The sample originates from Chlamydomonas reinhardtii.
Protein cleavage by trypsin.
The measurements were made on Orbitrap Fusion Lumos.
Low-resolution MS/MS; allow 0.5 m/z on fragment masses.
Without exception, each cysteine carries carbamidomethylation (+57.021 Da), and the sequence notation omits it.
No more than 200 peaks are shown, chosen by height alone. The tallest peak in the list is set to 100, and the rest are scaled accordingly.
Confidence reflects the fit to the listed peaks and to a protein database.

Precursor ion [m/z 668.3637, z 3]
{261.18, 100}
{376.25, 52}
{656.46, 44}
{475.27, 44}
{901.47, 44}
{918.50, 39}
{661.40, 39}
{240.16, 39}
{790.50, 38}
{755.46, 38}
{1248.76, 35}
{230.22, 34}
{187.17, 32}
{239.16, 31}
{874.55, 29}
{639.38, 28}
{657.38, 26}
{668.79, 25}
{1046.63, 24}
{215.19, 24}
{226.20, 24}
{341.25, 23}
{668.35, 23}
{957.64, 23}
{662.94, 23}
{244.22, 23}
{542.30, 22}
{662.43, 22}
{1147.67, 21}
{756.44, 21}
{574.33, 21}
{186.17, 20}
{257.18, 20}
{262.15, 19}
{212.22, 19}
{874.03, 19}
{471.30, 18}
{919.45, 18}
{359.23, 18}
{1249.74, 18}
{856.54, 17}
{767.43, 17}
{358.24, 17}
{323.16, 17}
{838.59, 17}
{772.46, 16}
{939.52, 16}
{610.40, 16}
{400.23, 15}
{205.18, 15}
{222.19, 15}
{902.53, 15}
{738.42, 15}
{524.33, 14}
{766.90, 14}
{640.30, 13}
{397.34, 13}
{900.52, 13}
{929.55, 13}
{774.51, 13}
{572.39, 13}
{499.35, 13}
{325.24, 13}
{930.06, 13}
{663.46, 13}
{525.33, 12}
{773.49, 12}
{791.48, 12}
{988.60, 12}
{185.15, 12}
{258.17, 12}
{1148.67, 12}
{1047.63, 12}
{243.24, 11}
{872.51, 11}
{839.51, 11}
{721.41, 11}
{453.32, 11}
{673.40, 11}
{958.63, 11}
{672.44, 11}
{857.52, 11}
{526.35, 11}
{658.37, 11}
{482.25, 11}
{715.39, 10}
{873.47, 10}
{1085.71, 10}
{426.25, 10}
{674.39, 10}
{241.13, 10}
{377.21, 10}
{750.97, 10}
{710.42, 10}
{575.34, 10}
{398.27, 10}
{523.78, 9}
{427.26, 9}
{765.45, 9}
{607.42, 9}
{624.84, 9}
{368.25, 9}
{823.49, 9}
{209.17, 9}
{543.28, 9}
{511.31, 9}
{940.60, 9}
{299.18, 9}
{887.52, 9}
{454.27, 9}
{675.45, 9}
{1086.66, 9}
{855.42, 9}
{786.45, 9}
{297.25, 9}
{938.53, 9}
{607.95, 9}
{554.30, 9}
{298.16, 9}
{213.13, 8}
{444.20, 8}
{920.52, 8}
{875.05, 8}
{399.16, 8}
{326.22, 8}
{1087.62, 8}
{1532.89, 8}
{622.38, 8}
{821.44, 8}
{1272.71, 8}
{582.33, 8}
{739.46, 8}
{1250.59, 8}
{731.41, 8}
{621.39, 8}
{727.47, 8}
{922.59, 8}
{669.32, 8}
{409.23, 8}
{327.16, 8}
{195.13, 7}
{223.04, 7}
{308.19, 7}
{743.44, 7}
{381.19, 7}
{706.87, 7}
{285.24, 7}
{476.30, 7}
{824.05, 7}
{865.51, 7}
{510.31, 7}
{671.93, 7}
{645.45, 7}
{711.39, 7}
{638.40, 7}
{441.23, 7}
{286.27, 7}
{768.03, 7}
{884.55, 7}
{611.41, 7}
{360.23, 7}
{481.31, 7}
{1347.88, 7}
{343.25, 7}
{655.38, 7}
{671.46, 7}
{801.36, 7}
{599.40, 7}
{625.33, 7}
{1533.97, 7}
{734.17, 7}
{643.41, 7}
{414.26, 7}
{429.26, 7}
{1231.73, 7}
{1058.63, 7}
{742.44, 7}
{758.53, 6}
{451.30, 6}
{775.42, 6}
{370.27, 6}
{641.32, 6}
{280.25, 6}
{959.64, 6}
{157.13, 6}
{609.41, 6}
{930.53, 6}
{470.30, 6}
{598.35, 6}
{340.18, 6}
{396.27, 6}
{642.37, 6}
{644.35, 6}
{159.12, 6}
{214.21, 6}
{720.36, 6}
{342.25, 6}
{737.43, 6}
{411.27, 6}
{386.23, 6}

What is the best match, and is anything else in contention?
KQTIANVTTKQESVVDNK
Match probability: 99%

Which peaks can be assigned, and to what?
261.18 -> y(2), 376.25 -> y(3), 475.27 -> y(4), 661.40 -> y(6), 790.50 -> y(7), 918.50 -> y(8), 1046.63 -> y(9), 523.78 -> y(9) 2+, 1147.67 -> y(10), 1248.76 -> y(11), 624.84 -> y(11) 2+, 1347.88 -> y(12), 731.41 -> y(13) 2+, 1532.89 -> y(14), 766.90 -> y(14) 2+, 823.49 -> y(15) 2+, 874.03 -> y(16) 2+, 257.18 -> b(2), 358.24 -> b(3), 471.30 -> b(4), 542.30 -> b(5), 656.46 -> b(6), 755.46 -> b(7), 856.54 -> b(8), 957.64 -> b(9), 1085.71 -> b(10), 607.42 -> b(11) 2+, 671.93 -> b(12) 2+, 715.39 -> b(13) 2+, 243.24 -> y(2)-H2O, 244.22 -> y(2)-NH3, 359.23 -> y(3)-NH3, 643.41 -> y(6)-H2O, 772.46 -> y(7)-H2O, 900.52 -> y(8)-H2O, 901.47 -> y(8)-NH3, 1231.73 -> y(11)-NH3, 239.16 -> b(2)-H2O, 240.16 -> b(2)-NH3, 341.25 -> b(3)-NH3, 453.32 -> b(4)-H2O, 638.40 -> b(6)-H2O, 639.38 -> b(6)-NH3, 838.59 -> b(8)-H2O, 574.33 -> y(5) or y(10) 2+, 377.21 -> y(3) 13C, 476.30 -> y(4) 13C, 543.28 -> b(5) 13C, 640.30 -> b(6)-NH3 13C, 662.43 -> y(6) 13C, 756.44 -> b(7) 13C, 791.48 -> y(7) 13C, 857.52 -> b(8) 13C, 902.53 -> y(8)-NH3 13C, 919.45 -> y(8) 13C, 958.63 -> b(9) 13C, 1047.63 -> y(9) 13C, 1086.66 -> b(10) 13C, 1148.67 -> y(10) 13C, 1249.74 -> y(11) 13C, 1533.97 -> y(14) 13C